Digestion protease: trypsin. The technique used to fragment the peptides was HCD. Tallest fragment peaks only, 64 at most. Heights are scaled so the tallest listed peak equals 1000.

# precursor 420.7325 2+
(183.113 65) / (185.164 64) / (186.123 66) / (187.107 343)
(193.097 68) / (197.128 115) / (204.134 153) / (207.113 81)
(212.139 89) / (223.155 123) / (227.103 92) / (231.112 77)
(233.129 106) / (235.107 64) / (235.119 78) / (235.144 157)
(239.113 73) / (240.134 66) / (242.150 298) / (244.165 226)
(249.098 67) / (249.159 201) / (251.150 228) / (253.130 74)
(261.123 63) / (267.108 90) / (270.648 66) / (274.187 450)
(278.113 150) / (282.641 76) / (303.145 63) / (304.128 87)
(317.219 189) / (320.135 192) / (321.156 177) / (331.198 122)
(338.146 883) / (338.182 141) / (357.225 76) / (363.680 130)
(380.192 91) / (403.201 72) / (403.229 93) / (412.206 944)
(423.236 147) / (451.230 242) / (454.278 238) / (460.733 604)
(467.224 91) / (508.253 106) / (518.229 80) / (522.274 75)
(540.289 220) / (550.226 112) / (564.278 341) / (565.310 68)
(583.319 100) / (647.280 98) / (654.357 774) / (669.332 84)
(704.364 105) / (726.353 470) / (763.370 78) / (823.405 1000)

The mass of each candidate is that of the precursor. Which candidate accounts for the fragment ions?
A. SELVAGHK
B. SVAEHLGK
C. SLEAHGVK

B; SVAEHLGK.

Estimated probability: 0.99
Fragment ions: 204.134 y2, 317.219 y3, 454.278 y4, 583.319 y5, 654.357 y6, 187.107 b2, 186.123 y2-H2O, 565.310 y5-H2O, 240.134 b3-H2O